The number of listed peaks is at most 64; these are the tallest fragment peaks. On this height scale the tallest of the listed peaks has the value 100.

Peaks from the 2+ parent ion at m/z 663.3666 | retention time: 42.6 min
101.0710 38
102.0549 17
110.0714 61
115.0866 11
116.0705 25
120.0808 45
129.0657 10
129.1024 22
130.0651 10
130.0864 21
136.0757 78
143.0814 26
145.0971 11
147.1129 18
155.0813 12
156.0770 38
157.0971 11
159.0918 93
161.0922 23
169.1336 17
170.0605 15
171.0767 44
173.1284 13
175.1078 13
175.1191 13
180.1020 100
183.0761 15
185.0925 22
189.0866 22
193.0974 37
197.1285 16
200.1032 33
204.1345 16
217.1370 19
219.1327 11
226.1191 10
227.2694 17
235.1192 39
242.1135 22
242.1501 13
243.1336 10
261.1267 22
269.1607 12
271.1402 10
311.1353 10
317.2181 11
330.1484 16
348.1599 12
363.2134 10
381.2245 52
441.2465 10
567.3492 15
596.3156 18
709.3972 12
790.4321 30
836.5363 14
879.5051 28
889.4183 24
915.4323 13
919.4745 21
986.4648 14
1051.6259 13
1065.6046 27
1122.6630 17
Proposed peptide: LM[+15.9949]SVGLIAQQLH
Match confidence: 99%
Modified residues: oxidation on M2
Molecular formula: C58H100N16O17S
Mass error: +1.0 ppm
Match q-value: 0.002
Peak annotations:
101.0710 38 imm Q
102.0549 17 unknown
110.0714 61 imm H
115.0866 11 unknown
116.0705 25 unknown
120.0808 45 unknown
129.0657 10 unknown
129.1024 22 unknown
130.0651 10 unknown
130.0864 21 unknown
136.0757 78 unknown
143.0814 26 unknown
145.0971 11 unknown
147.1129 18 unknown
155.0813 12 unknown
156.0770 38 y1
157.0971 11 unknown
159.0918 93 unknown
161.0922 23 unknown
169.1336 17 unknown
170.0605 15 unknown
171.0767 44 unknown
173.1284 13 unknown
175.1078 13 unknown
175.1191 13 unknown
180.1020 100 unknown
183.0761 15 unknown
185.0925 22 unknown
189.0866 22 unknown
193.0974 37 unknown
197.1285 16 b2-CH4SO
200.1032 33 unknown
204.1345 16 unknown
217.1370 19 unknown
219.1327 11 unknown
226.1191 10 unknown
227.2694 17 unknown
235.1192 39 unknown
242.1135 22 unknown
242.1501 13 unknown
243.1336 10 unknown
261.1267 22 b2
269.1607 12 y2
271.1402 10 unknown
311.1353 10 unknown
317.2181 11 unknown
330.1484 16 b3-H2O
348.1599 12 b3
363.2134 10 unknown
381.2245 52 unknown
441.2465 10 unknown
567.3492 15 unknown
596.3156 18 y5
709.3972 12 y6
790.4321 30 unknown
836.5363 14 unknown
879.5051 28 y8
889.4183 24 unknown
915.4323 13 unknown
919.4745 21 unknown
986.4648 14 unknown
1051.6259 13 unknown
1065.6046 27 y10
1122.6630 17 unknown

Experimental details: Enzyme used for proteolysis: trypsin. Peptide fragmentation: HCD.